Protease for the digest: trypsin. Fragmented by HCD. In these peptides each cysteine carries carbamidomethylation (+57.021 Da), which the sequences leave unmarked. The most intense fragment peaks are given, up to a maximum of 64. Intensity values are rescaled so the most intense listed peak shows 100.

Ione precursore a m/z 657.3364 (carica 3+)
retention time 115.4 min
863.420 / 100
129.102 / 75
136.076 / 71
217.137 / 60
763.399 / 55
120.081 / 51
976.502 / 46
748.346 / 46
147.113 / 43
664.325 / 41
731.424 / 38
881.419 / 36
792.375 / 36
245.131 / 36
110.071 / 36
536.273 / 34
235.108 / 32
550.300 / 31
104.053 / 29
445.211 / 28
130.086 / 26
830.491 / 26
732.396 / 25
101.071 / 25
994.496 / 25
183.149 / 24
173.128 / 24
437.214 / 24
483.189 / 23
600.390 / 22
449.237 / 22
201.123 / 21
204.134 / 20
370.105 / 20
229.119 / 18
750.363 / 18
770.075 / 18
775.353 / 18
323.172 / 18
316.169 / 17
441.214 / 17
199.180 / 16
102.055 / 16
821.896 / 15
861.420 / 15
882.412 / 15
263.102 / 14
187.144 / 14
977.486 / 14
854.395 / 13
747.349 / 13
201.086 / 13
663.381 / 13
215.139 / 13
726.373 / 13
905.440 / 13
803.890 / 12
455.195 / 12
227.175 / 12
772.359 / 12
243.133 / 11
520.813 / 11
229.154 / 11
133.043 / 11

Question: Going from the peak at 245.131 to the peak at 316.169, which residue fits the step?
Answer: The gap comes to 71.038. The residue that fits is alanine (A), residue mass 71.037.

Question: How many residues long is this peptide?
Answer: Length: 19 residues.

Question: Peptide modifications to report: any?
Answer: No, nothing to report.

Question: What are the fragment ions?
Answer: 863.420 [y9], 129.102 [y1-H2O], 217.137 [a2], 763.399 [y15²⁺], 976.502 [y10], 147.113 [y1], 664.325 [y7], 881.419 [b8], 792.375 [y8], 245.131 [b2], 550.300 [int PPQNL], 104.053 [M immonium], 445.211 [b4], 130.086 [y1-NH3], 101.071 [Q immonium], 994.496 [b9], 437.214 [int PPQN], 449.237 [y5], 204.134 [y2], 775.353 [y8-NH3], 323.172 [int PPQ], 316.169 [b3], 199.180 [int LI-CO], 102.055 [E immonium], 201.086 [int AE], 663.381 [int PPQNLI], 227.175 [int LI]

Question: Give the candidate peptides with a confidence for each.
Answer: MLAEPPQNLIAQSQSGTGK (firm, 99%)

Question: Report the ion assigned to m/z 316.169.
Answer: The peak at m/z 316.169 comes from b3, that is, the first 3 residues (MLA), charge 1+.

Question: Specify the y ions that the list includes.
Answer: y1, y2, y5, y7, y8, y9, y10 and y15.